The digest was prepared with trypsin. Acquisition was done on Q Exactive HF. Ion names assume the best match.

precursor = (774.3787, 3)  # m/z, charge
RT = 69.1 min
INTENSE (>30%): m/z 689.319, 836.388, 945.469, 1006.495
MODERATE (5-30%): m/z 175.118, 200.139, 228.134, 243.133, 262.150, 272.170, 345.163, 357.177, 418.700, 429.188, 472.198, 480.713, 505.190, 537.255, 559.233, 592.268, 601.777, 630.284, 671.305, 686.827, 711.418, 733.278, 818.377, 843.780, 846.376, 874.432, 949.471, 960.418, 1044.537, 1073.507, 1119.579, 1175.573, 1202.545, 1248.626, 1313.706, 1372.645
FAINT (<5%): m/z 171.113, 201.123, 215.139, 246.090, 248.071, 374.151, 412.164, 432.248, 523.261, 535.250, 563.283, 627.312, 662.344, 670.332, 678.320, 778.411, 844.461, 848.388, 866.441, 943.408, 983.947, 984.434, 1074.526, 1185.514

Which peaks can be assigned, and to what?
175.118 = y1 +R; 262.150 = y2 +S; 535.250 = y5 +GTD; 592.268 = y6 +G; 689.319 = y7 +P; 345.163 = y7²⁺; 836.388 = y8 +F; 418.700 = y8²⁺; 949.471 = y9 +I; 1006.495 = y10 +G; 1119.579 = y11 +I; 1248.626 = y12 +E; 248.071 = b2 +SC(cam); 846.376 = b7; 960.418 = b8 +N; 480.713 = b8²⁺; 1073.507 = b9 +L; 537.255 = b9²⁺; 1202.545 = b10 +E; 601.777 = b10²⁺; 1372.645 = b12 +IG; 686.827 = b12²⁺; 671.305 = y7-H2O; 818.377 = y8-H2O; 472.198 = b8-NH3²⁺; 1185.514 = b10-NH3; 678.320 = b12-NH3²⁺; 171.113 = int. IG; 200.139 = int. NI-CO; 215.139 = int. LE-CO; 228.134 = int. NI; 243.133 = int. LE; 357.177 = int. NLE

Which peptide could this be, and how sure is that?
SC(cam)DKQNINLEIGIFPGGTDSR
Reliability: 0.99
Another precursor seems to contribute: AGMNMVAPDVMIDGK [z=2] - 374.151 = b4; 505.190 = b5; 563.283 = y5; 874.432 = y8; 945.469 = y9; 1044.537 = y10; 1175.573 = y11